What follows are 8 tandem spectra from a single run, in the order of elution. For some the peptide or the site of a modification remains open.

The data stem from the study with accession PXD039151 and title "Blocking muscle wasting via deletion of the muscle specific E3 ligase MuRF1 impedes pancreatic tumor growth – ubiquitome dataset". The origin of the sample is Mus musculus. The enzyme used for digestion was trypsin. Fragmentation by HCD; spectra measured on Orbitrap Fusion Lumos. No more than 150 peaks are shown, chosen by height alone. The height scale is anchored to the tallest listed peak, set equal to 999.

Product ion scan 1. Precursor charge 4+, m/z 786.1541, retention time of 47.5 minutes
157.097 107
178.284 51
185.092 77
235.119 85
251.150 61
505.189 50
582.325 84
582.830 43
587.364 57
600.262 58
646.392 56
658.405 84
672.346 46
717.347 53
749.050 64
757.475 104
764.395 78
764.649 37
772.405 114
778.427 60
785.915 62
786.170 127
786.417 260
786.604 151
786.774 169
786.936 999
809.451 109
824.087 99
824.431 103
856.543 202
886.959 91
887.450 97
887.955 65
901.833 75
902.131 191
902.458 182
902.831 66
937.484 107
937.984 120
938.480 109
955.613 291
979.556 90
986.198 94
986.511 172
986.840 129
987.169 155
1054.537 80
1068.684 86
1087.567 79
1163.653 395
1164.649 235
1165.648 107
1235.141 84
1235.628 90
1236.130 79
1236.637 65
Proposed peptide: SPGPVPHPAQGK(gg)TTEAGGGHPSGIYSAIISR isolated at M+1
Probability: 90%
Source protein: Calpain-3 (Capn3, Q64691) | Protein's organism: Mus musculus | Precursor neutral mass: 3140.587 Da (M+1 peak)
What each peak is: 157.097 [a2]; 185.092 [b2]; 582.325 [y11^2+]; 582.830 [y11^2+ 13C]; 646.392 [y6]; 672.346 [b7]; 809.451 [y7]; 886.959 [y18^2+]; 937.484 [y19^2+]; 937.984 [y19^2+ 13C]; 938.480 [y19^2+ 13C2]; 979.556 [y9]; 1163.653 [y11]; 1164.649 [y11 13C]; 1165.648 [y11 13C2]; 1235.141 [y24^2+]

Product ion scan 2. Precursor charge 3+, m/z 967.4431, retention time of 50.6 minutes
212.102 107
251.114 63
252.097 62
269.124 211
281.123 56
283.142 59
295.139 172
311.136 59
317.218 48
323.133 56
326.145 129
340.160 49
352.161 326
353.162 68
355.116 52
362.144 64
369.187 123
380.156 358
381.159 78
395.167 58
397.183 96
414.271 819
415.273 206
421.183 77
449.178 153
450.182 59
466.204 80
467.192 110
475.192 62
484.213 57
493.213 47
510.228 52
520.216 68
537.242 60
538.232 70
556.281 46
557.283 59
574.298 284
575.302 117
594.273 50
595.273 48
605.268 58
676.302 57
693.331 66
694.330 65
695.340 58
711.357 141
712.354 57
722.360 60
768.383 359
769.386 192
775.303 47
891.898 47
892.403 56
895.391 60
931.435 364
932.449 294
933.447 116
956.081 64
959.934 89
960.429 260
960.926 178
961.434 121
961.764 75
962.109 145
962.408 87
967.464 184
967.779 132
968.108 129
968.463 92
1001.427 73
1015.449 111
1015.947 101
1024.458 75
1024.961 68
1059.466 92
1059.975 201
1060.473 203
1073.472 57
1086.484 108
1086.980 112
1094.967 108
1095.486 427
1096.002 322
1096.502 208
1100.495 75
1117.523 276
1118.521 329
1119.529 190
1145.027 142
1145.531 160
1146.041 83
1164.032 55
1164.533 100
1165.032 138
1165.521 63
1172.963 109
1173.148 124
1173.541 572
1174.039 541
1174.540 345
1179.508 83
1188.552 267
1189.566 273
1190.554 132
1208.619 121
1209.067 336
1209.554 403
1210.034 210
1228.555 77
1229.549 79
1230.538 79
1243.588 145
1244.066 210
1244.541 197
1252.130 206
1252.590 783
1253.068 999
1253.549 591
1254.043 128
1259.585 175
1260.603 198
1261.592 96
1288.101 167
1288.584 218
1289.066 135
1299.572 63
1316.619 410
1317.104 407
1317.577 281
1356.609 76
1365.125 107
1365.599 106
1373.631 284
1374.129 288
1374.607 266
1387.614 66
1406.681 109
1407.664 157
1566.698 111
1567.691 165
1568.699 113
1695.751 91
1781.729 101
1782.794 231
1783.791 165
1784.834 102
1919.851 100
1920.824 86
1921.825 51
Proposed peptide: GPNGASAGVAAQHSQ(deam)C(cam)FAAWYGHC(cam)PGLK
Probability: 60%
Precursor neutral mass: 2899.307 Da
What each peak is: 251.114 [b3-H2O]; 252.097 [b3-NH3]; 269.124 [b3]; 317.218 [y3]; 326.145 [b4]; 353.162 [internal-QHS]; 369.187 [a5]; 380.156 [b5-NH3]; 381.159 [b5-NH3 13C]; 397.183 [b5]; 414.271 [y4]; 415.273 [y4 13C]; 450.182 [internal-C(cam)FAA]; 466.204 [b6-H2O]; 467.192 [b6-NH3]; 484.213 [b6]; 537.242 [b7-H2O]; 538.232 [b7-NH3]; 557.283 [y5-NH3]; 574.298 [y5]; 575.302 [y5 13C]; 594.273 [b8-H2O]; 693.331 [b9-H2O]; 711.357 [y6]; 712.354 [y6 13C]; 768.383 [y7]; 769.386 [y7 13C]; 891.898 [y15^2+]; 892.403 [b19^2+]; 931.435 [y8]; 960.429 [y16^2+]; 960.926 [y16^2+ 13C]; 961.434 [y16^2+ 13C2]; 1015.449 [y17-H2O^2+]; 1015.947 [y17-H2O^2+ 13C]; 1024.458 [y17^2+]; 1024.961 [y17^2+ 13C]; 1059.975 [y18^2+]; 1060.473 [y18^2+ 13C]; 1086.484 [b22-H2O^2+]; 1086.980 [b22-H2O^2+ 13C]; 1095.486 [b22^2+]; 1100.495 [y9-NH3]; 1117.523 [y9]; 1118.521 [b13]; 1119.529 [b13 13C]; 1145.027 [y20^2+]; 1145.531 [y20^2+ 13C]; 1146.041 [y20^2+ 13C2]; 1164.032 [b23^2+]; 1164.533 [y21-H2O^2+]; 1165.032 [y21-H2O^2+ 13C]; 1173.541 [y21^2+]; 1174.039 [y21^2+ 13C]; 1174.540 [y21^2+ 13C2]; 1188.552 [y10]; 1209.067 [y22^2+]; 1243.588 [y23-H2O^2+]; 1244.066 [y23-NH3^2+]; 1252.590 [y23^2+]; 1259.585 [y11]; 1288.101 [y24^2+]; 1316.619 [y25^2+]; 1317.577 [b15-NH3]; 1365.125 [y26-NH3^2+]; 1373.631 [y26^2+]; 1374.129 [y26^2+ 13C]; 1406.681 [y12]; 1566.698 [y13]; 1567.691 [y13 13C]; 1568.699 [y13 13C2]; 1695.751 [y14]; 1782.794 [y15]; 1783.791 [y15 13C]; 1919.851 [y16]

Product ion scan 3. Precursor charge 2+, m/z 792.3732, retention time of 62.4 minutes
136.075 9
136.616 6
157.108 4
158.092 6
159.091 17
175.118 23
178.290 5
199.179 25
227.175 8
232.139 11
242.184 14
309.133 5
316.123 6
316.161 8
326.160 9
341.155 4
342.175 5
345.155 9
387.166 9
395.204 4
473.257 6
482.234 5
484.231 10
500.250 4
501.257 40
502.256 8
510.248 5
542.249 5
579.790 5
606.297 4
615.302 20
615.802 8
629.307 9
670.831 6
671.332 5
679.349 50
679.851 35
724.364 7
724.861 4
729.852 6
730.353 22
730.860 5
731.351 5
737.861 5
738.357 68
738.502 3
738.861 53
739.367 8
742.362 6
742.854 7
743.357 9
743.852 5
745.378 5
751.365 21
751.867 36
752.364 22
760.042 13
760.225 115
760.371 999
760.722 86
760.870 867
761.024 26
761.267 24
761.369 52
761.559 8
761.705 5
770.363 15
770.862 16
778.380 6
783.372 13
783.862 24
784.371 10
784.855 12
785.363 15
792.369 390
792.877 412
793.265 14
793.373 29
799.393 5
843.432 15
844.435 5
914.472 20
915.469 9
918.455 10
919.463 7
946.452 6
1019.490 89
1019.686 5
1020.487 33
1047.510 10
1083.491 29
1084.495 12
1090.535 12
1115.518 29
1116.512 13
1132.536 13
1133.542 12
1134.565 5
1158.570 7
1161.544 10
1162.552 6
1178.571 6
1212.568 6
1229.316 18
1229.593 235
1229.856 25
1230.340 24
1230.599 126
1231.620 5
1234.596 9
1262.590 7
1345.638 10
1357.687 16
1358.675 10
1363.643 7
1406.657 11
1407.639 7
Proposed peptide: TGWRPGSGFTNTM(ox)R
Probability: 85%
Source protein: Pyruvate kinase PKM (Pkm, P52480) | Protein's organism: Mus musculus | Precursor neutral mass: 1582.732 Da
What each peak is: 157.108 [y1-H2O]; 158.092 [y1-NH3]; 159.091 [imm. W]; 175.118 [y1]; 345.155 [b3]; 484.231 [b4-NH3]; 501.257 [b4]; 502.256 [b4 13C]; 510.248 [y10-CH4SO^2+]; 542.249 [y10^2+]; 742.362 [b7]; 760.371 [precursor-CH4SO^2+]; 760.870 [precursor-CH4SO^2+ 13C]; 761.369 [precursor-CH4SO^2+ 13C2]; 783.372 [precursor-H2O^2+]; 783.862 [precursor-NH3^2+]; 784.371 [precursor-NH3^2+ 13C]; 785.363 [y6]; 792.369 [precursor^2+]; 792.877 [precursor^2+ 13C]; 793.373 [precursor^2+ 13C2]; 799.393 [b8]; 918.455 [a9]; 919.463 [a9 13C]; 946.452 [b9]; 1019.490 [y10-CH4SO]; 1020.487 [y10-CH4SO 13C]; 1047.510 [b10]; 1083.491 [y10]; 1084.495 [y10 13C]; 1161.544 [b11]; 1162.552 [b11 13C]; 1234.596 [a12]; 1262.590 [b12]; 1345.638 [b13-CH4SO]

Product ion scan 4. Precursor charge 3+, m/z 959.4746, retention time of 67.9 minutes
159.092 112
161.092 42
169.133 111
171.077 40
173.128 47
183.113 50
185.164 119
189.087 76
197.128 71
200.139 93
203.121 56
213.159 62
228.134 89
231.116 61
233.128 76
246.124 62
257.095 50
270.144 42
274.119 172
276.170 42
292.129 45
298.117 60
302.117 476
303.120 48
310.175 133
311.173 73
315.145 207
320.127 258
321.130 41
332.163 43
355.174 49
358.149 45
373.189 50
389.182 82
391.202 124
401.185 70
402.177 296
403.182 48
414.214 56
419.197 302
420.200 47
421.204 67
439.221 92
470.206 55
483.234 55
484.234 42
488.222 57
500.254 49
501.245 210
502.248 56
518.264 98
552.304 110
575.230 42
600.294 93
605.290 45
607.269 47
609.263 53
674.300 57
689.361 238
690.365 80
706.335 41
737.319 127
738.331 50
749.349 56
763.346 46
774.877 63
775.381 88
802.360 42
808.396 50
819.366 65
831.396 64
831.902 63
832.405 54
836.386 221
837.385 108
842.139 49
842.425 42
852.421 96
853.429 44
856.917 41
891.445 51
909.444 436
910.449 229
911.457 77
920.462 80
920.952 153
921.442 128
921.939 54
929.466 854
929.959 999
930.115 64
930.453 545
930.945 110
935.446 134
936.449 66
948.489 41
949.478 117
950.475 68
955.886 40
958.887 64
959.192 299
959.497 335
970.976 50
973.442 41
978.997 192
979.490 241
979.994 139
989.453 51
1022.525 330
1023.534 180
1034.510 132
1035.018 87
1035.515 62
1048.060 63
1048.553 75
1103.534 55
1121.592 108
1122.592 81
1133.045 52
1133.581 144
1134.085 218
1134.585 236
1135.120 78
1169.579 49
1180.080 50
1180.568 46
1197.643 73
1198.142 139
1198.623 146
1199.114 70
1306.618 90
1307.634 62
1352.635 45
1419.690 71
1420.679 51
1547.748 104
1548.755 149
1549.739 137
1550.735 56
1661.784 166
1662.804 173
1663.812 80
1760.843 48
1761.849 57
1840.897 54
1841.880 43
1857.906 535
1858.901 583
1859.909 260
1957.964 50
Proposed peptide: STMVVSWQVPVNDGGSQ(-nh3)VIGYHLEYK
Probability: 25%
Next best: STMVVSWQVPVN(-nh3)DGGSQVIGYHLEYK (prob. 10%)
Precursor neutral mass: 2875.402 Da
What each peak is for the first candidate: 159.092 [imm. W]; 161.092 [a2]; 171.077 [b2-H2O]; 189.087 [b2]; 292.129 [a3]; 302.117 [b3-H2O]; 303.120 [b3-H2O 13C]; 310.175 [y2]; 311.173 [internal-PVN]; 320.127 [b3]; 321.130 [b3 13C]; 332.163 [internal-TMV]; 355.174 [internal-VSW-H2O]; 358.149 [internal-GYH]; 373.189 [internal-VSW]; 391.202 [a4]; 401.185 [b4-H2O]; 402.177 [internal-SWQ]; 403.182 [internal-SWQ 13C]; 414.214 [internal-WQV]; 419.197 [b4]; 420.200 [b4 13C]; 421.204 [y3-H2O]; 439.221 [y3]; 500.254 [b5-H2O]; 501.245 [internal-VSWQ]; 502.248 [internal-VSWQ 13C]; 518.264 [b5]; 552.304 [y4]; 605.290 [b6]; 689.361 [y5]; 690.365 [y5 13C]; 774.877 [y14^2+]; 775.381 [y14^2+ 13C]; 852.421 [y6]; 853.429 [y6 13C]; 891.445 [y7-H2O]; 909.444 [y7]; 910.449 [y7 13C]; 911.457 [y7 13C2]; 920.952 [y17-H2O^2+]; 921.442 [y17-NH3^2+]; 921.939 [y17-NH3^2+ 13C]; 930.453 [y25^3+]; 970.976 [y18-NH3^2+]; 1022.525 [y8]; 1023.534 [y8 13C]; 1034.510 [y19-H2O^2+]; 1035.018 [y19-H2O^2+ 13C]; 1035.515 [y19-H2O^2+ 13C2]; 1121.592 [y9]; 1122.592 [y9 13C]; 1180.080 [y21^2+]; 1548.755 [y14]; 1761.849 [y16]; 1840.897 [y17-H2O]; 1957.964 [y18]

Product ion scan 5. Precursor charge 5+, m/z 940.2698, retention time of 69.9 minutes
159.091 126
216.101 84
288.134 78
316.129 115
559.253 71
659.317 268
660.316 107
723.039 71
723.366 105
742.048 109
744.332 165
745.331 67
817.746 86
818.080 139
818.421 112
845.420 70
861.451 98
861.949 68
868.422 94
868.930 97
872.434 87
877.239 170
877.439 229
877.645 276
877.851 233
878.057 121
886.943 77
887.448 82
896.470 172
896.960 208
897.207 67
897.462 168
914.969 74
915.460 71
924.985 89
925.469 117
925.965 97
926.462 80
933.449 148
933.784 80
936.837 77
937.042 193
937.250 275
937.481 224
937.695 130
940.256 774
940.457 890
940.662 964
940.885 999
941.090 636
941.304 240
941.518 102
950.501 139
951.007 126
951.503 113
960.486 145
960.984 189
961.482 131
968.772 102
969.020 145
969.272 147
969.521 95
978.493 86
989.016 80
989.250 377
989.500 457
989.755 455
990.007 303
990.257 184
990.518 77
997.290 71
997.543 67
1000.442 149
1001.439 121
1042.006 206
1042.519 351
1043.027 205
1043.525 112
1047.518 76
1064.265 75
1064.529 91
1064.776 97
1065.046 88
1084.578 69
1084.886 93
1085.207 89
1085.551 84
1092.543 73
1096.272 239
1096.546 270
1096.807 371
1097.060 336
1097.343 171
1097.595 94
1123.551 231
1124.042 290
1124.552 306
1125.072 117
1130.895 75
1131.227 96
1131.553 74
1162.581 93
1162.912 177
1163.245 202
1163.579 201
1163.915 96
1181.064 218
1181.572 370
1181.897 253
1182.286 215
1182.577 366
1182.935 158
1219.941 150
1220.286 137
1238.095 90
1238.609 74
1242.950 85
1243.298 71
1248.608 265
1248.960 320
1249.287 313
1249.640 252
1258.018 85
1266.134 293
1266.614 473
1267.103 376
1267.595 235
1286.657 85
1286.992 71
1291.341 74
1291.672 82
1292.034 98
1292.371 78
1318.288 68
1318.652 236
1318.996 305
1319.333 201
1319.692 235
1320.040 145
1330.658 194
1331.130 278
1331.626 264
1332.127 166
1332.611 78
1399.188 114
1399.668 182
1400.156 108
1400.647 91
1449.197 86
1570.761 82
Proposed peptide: WEKDGQPLSLGPHIEIVHEGLDYYALHIRDTLPEDTGYYR isolated at M+1
Probability: 90%
Source protein: Titin (Ttn, A2ASS6) | Protein's organism: Mus musculus | Precursor neutral mass: 4696.313 Da (M+1 peak)
What each peak is: 159.091 [imm. W]; 288.134 [a2]; 316.129 [b2]; 559.253 [b4]; 659.317 [y5]; 660.316 [y5 13C]; 723.366 [b13^2+]; 744.332 [b6]; 745.331 [b6 13C]; 817.746 [b22^3+]; 818.080 [b22^3+ 13C]; 818.421 [b22^3+ 13C2]; 868.422 [y14^2+]; 868.930 [y14^2+ 13C]; 950.501 [b17^2+]; 951.007 [b17^2+ 13C]; 951.503 [b17^2+ 13C2]; 960.486 [y16^2+]; 960.984 [y16^2+ 13C]; 961.482 [y16^2+ 13C2]; 1000.442 [y8]; 1001.439 [y8 13C]; 1042.006 [y17^2+]; 1123.551 [y18^2+]; 1162.581 [y29^3+]; 1162.912 [y29^3+ 13C]; 1163.245 [y29^3+ 13C2]; 1163.579 [y29^3+ 13C3]; 1181.064 [y19^2+]; 1181.572 [y30^3+]; 1181.897 [y30^3+ 13C]; 1266.134 [y21^2+]; 1330.658 [y22^2+]; 1399.188 [y23^2+]

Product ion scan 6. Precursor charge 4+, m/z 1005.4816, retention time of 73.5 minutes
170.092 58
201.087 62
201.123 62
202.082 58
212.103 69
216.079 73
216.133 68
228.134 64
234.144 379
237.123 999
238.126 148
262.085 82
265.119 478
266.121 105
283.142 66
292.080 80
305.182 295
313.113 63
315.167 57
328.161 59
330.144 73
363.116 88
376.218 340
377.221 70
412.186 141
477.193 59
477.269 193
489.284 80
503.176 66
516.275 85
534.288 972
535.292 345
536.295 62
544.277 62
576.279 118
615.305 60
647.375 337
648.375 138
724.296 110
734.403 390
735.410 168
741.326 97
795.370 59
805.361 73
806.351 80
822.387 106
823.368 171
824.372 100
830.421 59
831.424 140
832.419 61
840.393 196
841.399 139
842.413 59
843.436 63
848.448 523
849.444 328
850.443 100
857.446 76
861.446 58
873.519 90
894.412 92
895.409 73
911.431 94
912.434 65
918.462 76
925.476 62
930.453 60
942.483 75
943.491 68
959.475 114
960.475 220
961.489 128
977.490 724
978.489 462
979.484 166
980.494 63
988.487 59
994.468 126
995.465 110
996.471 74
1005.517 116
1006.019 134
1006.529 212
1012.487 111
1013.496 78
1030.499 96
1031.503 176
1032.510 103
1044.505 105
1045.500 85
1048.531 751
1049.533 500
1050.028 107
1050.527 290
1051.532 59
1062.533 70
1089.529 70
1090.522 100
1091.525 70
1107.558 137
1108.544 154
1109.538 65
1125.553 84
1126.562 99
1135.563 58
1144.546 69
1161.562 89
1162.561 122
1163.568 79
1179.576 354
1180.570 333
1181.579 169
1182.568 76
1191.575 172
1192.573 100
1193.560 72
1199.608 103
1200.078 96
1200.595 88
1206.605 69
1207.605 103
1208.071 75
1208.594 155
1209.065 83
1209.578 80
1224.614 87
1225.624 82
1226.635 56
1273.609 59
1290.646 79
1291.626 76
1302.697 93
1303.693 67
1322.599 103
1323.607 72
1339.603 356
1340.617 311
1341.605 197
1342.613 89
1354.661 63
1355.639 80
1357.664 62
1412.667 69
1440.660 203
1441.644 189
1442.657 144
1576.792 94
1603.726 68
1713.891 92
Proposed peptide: TYFTNNVATLVFN(deam)KVSINDSGEYTC(cam)MAENSIGTAASK
Probability: 45%
Next best: TYFTNNVATLVFNKVSINDSGEYTC(cam)MAENSIGTAASK isolated at M+1 (prob. 35%); TYFTNNVATLVFNKVSIN(deam)DSGEYTC(cam)MAENSIGTAASK (prob. 5%)
Source protein: Titin (Ttn, A2ASS6) | Protein's organism: Mus musculus | Precursor neutral mass: 4017.897 Da
What each peak is for the first candidate: 201.087 [internal-AE]; 201.123 [internal-SI]; 202.082 [internal-NS]; 216.133 [y2-H2O]; 228.134 [internal-IN]; 234.144 [y2]; 237.123 [a2]; 238.126 [a2 13C]; 262.085 [internal-TC(cam)]; 265.119 [b2]; 266.121 [b2 13C]; 292.080 [internal-C(cam)M]; 305.182 [y3]; 315.167 [internal-SIN]; 328.161 [internal-NNV]; 330.144 [internal-TNN]; 363.116 [internal-C(cam)MA]; 376.218 [y4]; 377.221 [y4 13C]; 412.186 [b3]; 477.269 [y5]; 516.275 [y6-H2O]; 534.288 [y6]; 535.292 [y6 13C]; 536.295 [y6 13C2]; 647.375 [y7]; 648.375 [y7 13C]; 724.296 [b6-NH3]; 734.403 [y8]; 735.410 [y8 13C]; 741.326 [b6]; 822.387 [b7-H2O]; 823.368 [b7-NH3]; 824.372 [b7-NH3 13C]; 830.421 [y9-H2O]; 831.424 [y9-NH3]; 840.393 [b7]; 841.399 [b7 13C]; 848.448 [y9]; 849.444 [y9 13C]; 850.443 [y9 13C2]; 857.446 [b15^2+]; 894.412 [b8-NH3]; 895.409 [b8-NH3 13C]; 911.431 [b8]; 912.434 [b8 13C]; 959.475 [y10-H2O]; 960.475 [y10-NH3]; 977.490 [y10]; 978.489 [y10 13C]; 979.484 [y10 13C2]; 980.494 [y10 13C3]; 994.468 [b9-H2O]; 995.465 [b9-H2O 13C]; 996.471 [b9-H2O 13C2]; 1012.487 [b9]; 1013.496 [b9 13C]; 1030.499 [y11-H2O]; 1031.503 [y11-NH3]; 1032.510 [y11-NH3 13C]; 1048.531 [y11]; 1049.533 [y11 13C]; 1107.558 [b10-H2O]; 1108.544 [b10-NH3]; 1109.538 [b10-NH3 13C]; 1125.553 [b10]; 1126.562 [b10 13C]; 1135.563 [b21-NH3^2+]; 1161.562 [y12-H2O]; 1162.561 [y12-NH3]; 1163.568 [y12-NH3 13C]; 1179.576 [y12]; 1180.570 [y12 13C]; 1181.579 [y12 13C2]; 1199.608 [b22-H2O^2+]; 1200.078 [b22-NH3^2+]; 1206.605 [b11-H2O]; 1207.605 [b11-NH3]; 1208.594 [b22^2+]; 1224.614 [b11]; 1225.624 [b11 13C]; 1226.635 [b11 13C2]; 1322.599 [y13-NH3]; 1323.607 [y13-NH3 13C]; 1339.603 [y13]; 1340.617 [y13 13C]; 1354.661 [b12-NH3]; 1440.660 [y14]; 1603.726 [y15]; 1713.891 [b15]

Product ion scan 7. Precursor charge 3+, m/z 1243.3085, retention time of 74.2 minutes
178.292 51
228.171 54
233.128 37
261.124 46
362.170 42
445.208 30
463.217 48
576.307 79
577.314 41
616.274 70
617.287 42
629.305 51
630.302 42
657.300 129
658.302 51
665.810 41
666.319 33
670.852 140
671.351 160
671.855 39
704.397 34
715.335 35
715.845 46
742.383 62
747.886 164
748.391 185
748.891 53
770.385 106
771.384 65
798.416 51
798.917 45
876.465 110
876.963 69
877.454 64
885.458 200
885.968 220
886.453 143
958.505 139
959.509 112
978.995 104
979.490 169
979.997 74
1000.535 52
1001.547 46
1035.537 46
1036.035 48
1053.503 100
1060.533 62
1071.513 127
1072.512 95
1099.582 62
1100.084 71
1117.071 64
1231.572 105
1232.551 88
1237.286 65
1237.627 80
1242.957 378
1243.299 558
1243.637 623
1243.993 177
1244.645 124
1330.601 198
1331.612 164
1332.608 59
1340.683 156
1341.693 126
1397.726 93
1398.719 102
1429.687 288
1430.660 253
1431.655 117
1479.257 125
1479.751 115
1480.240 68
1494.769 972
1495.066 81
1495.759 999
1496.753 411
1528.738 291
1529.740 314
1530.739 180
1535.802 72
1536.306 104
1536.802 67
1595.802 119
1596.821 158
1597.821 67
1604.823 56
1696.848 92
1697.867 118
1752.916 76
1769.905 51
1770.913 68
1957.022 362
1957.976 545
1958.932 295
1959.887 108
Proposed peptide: FGISDHIDSVC(cam)VVVKLPYTTPGPPSTPWVSNVTR isolated at M+2
Probability: 90%
Source protein: Titin (Ttn, A2ASS6) | Protein's organism: Mus musculus | Precursor neutral mass: 3726.904 Da (M+2 peak)
What each peak is: 228.171 [internal-VK]; 233.128 [internal-PY-CO]; 261.124 [internal-PY]; 362.170 [internal-PYT]; 463.217 [internal-PYTT]; 576.307 [y5]; 577.314 [y5 13C]; 616.274 [b11^2+]; 617.287 [internal-PYTTPG]; 629.305 [a6]; 657.300 [b6]; 658.302 [b6 13C]; 665.810 [b12^2+]; 666.319 [internal-PPSTPW]; 670.852 [y12^2+]; 671.351 [y12^2+ 13C]; 671.855 [y12^2+ 13C2]; 715.335 [b13^2+]; 742.383 [a7]; 747.886 [y14^2+]; 748.391 [y14^2+ 13C]; 748.891 [y14^2+ 13C2]; 770.385 [b7]; 771.384 [b7 13C]; 798.416 [y15^2+]; 798.917 [y15^2+ 13C]; 876.465 [b16-H2O^2+]; 876.963 [b16-H2O^2+ 13C]; 885.458 [b16^2+]; 885.968 [b16^2+ 13C]; 958.505 [y8]; 959.509 [y8 13C]; 978.995 [y18^2+]; 979.490 [y18^2+ 13C]; 979.997 [y18^2+ 13C2]; 1035.537 [y19^2+]; 1036.035 [y19^2+ 13C]; 1053.503 [b10-H2O]; 1071.513 [b10]; 1072.512 [b10 13C]; 1099.582 [y20^2+]; 1100.084 [y20^2+ 13C]; 1330.601 [b12]; 1331.612 [b12 13C]; 1332.608 [b12 13C2]; 1340.683 [y12]; 1341.693 [y12 13C]; 1397.726 [y13]; 1398.719 [y13 13C]; 1429.687 [b13]; 1494.769 [y14]; 1528.738 [b14]; 1529.740 [b14 13C]; 1530.739 [b14 13C2]; 1595.802 [y15]; 1696.848 [y16]; 1752.916 [b16-NH3]; 1769.905 [b16]; 1770.913 [b16 13C]

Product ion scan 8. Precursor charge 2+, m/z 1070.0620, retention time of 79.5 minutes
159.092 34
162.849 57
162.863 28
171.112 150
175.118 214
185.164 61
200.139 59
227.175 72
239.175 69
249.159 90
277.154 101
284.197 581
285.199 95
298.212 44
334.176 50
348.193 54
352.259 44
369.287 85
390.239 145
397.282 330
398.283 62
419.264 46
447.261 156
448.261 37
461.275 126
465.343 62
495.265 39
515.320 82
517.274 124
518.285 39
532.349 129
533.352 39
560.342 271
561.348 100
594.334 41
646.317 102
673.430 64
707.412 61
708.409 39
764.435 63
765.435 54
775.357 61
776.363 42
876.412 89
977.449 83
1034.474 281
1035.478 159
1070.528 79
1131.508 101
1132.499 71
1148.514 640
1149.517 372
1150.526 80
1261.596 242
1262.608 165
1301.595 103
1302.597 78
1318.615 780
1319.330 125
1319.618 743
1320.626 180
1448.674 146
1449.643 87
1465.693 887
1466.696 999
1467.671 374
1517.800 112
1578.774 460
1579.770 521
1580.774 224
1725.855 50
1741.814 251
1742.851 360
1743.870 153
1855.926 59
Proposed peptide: AVLLYIFGINGTTEENLDR isolated at M+1
Probability: 99%
Source protein: Syntaxin-binding protein 3 (Stxbp3, Q60770) | Protein's organism: Mus musculus | Precursor neutral mass: 2138.109 Da (M+1 peak)
What each peak is: 171.112 [b2]; 175.118 [y1]; 227.175 [internal-LL]; 249.159 [internal-LY-CO]; 277.154 [internal-LY]; 284.197 [b3]; 285.199 [b3 13C]; 369.287 [a4]; 390.239 [internal-LLY]; 397.282 [b4]; 398.283 [b4 13C]; 517.274 [y4]; 532.349 [a5]; 533.352 [a5 13C]; 560.342 [b5]; 561.348 [b5 13C]; 646.317 [y5]; 673.430 [b6]; 775.357 [y6]; 776.363 [y6 13C]; 876.412 [y7]; 977.449 [y8]; 1034.474 [y9]; 1035.478 [y9 13C]; 1131.508 [y10-NH3]; 1148.514 [y10]; 1149.517 [y10 13C]; 1150.526 [y10 13C2]; 1261.596 [y11]; 1262.608 [y11 13C]; 1301.595 [y12-NH3]; 1302.597 [y12-NH3 13C]; 1318.615 [y12]; 1319.618 [y12 13C]; 1320.626 [y12 13C2]; 1448.674 [y13-NH3]; 1465.693 [y13]; 1466.696 [y13 13C]; 1578.774 [y14]; 1579.770 [y14 13C]; 1580.774 [y14 13C2]; 1741.814 [y15]